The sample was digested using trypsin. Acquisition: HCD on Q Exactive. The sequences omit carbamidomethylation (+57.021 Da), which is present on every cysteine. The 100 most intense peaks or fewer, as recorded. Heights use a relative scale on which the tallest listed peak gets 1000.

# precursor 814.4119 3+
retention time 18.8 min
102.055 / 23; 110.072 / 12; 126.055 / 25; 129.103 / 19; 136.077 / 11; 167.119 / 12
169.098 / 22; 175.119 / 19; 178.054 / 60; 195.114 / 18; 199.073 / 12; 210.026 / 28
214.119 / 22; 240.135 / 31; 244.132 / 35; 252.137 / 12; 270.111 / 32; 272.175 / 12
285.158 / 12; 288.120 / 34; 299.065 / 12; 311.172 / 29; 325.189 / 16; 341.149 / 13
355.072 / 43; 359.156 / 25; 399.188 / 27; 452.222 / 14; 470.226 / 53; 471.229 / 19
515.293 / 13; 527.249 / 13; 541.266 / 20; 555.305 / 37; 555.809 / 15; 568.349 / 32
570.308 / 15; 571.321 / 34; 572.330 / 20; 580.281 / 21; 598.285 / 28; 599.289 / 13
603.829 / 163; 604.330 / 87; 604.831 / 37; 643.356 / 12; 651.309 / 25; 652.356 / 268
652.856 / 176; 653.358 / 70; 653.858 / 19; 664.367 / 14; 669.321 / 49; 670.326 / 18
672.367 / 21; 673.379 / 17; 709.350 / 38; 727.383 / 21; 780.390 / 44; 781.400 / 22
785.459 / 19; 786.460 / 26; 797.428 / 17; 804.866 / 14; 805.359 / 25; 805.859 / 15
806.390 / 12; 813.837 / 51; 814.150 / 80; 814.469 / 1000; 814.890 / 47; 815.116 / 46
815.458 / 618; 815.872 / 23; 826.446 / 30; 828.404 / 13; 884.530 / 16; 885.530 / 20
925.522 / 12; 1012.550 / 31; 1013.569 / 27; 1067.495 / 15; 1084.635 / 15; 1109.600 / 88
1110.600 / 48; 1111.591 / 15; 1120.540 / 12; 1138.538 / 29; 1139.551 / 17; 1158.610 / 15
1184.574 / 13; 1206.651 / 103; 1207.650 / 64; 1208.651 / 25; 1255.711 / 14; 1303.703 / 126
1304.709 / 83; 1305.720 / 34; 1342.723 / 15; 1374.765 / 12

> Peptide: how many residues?
The peptide has 25 residues.

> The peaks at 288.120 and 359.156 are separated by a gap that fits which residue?
Measured gap 71.036 versus residue mass 71.037: a match to alanine (A).

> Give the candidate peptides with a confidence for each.
1. ESAAPAAAPTAEAPPPSVVTRPEPQ [highly likely]

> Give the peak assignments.
244.132: y2 +PQ, 470.226: y4 +PE, 727.383: y6 +TR, 826.446: y7 +V, 925.522: y8 +V, 1012.550: y9 +S, 1109.600: y10 +P, 555.305: y10^2+, 1206.651: y11 +P, 603.829: y11^2+, 1303.703: y12 +P, 652.356: y12^2+, 1374.765: y13 +A, 288.120: b3 +ESA, 359.156: b4 +A, 527.249: b6 +PA, 598.285: b7 +A, 669.321: b8 +A, 1067.495: b12, 1138.538: b13 +A, 452.222: y4-18, 643.356: y12-18^2+, 199.073: b2-18, 270.111: b3-18, 341.149: b4-18, 580.281: b7-18, 651.309: b8-18, 1120.540: b13-18, 102.055: a1, 167.119: PP-28 internal, 169.098: AP internal, 195.114: PP internal, 214.119: AAA internal, 240.135: AAP internal, 311.172: AAPA internal, 399.188: PTAE internal, 471.229: y4 iso1, 555.809: y10^2+ iso1, 599.289: b7 iso1, 604.330: y11^2+ iso1, 604.831: y11^2+ iso2, 652.856: y12^2+ iso1, 653.358: y12^2+ iso2, 653.858: y12^2+ iso3, 670.326: b8 iso1, 1110.600: y10 iso1, 1139.551: b13 iso1, 1207.650: y11 iso1, 1208.651: y11 iso2, 1304.709: y12 iso1, 1305.720: y12 iso2

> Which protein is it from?
Probable ATP-dependent RNA helicase DDX17 (DDX17, Q92841), residues 36 to 60.